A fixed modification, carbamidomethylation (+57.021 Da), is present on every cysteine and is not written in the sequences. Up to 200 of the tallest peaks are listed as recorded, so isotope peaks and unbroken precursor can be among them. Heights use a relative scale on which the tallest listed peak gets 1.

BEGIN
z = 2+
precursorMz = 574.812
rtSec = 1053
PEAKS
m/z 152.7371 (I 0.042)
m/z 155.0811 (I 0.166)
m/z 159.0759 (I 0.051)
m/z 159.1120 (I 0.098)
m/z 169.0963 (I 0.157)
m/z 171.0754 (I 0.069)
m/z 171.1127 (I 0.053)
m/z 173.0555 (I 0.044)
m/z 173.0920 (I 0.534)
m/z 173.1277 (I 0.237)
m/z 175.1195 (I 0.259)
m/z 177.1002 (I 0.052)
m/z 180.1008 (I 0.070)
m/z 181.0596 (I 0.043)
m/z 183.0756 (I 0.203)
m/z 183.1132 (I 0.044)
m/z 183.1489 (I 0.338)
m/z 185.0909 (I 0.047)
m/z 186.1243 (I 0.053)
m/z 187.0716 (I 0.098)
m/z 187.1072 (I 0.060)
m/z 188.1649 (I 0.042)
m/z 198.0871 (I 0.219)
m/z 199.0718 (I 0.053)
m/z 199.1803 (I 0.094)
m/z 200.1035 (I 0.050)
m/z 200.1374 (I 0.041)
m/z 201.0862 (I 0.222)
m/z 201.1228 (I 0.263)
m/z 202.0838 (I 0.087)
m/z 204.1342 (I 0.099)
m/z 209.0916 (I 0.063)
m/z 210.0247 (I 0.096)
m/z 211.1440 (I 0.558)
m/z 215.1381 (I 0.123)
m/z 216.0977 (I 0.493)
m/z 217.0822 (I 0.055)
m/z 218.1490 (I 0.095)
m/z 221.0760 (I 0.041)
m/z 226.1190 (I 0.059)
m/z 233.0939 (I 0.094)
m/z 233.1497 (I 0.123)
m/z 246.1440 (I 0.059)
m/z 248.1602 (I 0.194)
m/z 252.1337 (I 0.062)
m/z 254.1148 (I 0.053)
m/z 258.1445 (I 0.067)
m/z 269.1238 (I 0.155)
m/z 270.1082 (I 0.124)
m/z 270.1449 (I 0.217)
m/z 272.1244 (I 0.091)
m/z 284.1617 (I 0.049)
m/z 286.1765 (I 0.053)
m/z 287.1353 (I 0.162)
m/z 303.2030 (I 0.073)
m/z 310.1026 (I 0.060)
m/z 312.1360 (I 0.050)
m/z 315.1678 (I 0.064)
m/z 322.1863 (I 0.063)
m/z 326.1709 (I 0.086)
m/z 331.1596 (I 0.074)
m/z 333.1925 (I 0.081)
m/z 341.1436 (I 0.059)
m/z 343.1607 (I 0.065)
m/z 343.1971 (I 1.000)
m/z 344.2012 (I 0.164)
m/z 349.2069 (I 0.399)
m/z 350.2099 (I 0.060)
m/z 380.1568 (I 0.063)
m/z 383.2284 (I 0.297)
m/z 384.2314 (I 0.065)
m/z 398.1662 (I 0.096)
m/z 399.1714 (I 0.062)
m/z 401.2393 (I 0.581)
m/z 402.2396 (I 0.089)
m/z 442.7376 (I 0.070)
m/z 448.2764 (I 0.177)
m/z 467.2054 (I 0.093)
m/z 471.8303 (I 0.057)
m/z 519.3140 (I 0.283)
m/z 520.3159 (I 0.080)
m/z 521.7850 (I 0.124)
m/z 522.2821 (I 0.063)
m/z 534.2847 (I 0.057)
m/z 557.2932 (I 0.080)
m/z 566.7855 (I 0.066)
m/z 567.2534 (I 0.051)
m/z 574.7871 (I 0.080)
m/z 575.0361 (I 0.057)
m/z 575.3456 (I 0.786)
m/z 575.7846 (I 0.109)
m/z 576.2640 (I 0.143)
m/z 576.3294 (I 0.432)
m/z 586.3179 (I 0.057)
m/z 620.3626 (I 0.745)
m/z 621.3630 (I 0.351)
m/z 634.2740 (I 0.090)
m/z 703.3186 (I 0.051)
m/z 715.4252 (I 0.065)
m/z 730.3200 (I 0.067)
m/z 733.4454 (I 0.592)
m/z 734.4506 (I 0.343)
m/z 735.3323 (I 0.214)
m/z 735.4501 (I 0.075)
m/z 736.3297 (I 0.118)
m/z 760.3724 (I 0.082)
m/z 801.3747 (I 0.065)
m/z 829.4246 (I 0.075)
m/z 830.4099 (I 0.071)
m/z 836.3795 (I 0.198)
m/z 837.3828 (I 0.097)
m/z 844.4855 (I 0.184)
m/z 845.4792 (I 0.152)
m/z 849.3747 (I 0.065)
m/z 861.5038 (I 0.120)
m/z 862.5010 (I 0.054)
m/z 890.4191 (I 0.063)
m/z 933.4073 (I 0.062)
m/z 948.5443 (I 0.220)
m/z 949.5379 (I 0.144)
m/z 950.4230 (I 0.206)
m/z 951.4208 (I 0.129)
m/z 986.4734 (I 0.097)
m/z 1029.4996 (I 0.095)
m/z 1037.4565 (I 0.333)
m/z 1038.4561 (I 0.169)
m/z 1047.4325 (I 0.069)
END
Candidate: EASQLTAVTTK 99%
PTMs: none
Chemical formula: C48H85N13O19
Monoisotopic mass: 1147.6085 Da
Explained intensity: 35%
Bonds covered: 8 of 10
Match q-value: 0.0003
Precursor neutral mass: 1147.609 Da
Fragment ions: y2 248.1602, y3 349.2069, y4 448.2764, y5 519.3140, y6 620.3626, y7 733.4454, y8 861.5038, y9 948.5443, b2 201.0862, y8-NH3 844.4855, b2-H2O 183.0756, b3-H2O 270.1082, b4-H2O 398.1662, a2 173.0920, int ASQ-H2O 269.1238, int LTA 286.1765, int ASQ 287.1353, int QLT 343.1971, int QLT isotope 344.2012, y3 isotope 350.2099, y5 isotope 520.3159, y6 isotope 621.3630, y7 isotope 734.4506, y7 2nd isotope 735.4501, y8 isotope 862.5010

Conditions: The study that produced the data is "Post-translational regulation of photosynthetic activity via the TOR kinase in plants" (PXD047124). The specimen is from Nicotiana benthamiana. Sample details: material: leaf; treatment: biotin labelling; time: 2 h; extract: streptavidin enrichment of biotinylated proteins. Enzymatic digestion was performed using trypsin. Instrument: Q Exactive, HCD.